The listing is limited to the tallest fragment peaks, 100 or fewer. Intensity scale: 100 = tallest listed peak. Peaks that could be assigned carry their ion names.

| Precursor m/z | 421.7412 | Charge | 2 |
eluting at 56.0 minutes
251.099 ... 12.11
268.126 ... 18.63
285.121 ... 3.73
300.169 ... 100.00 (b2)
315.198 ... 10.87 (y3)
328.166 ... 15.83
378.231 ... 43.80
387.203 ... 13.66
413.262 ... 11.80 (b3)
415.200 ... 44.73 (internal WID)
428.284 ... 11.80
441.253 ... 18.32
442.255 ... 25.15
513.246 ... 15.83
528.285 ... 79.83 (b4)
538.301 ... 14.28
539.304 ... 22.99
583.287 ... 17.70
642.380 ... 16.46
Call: LWIDPAK, 70%; something else, 30%

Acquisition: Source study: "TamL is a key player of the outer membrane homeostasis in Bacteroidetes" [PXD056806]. Biological source: Flavobacterium johnsoniae. Experimental condition: medium: CYE medium. The enzyme used for digestion was trypsin. Acquired on timsTOF Pro.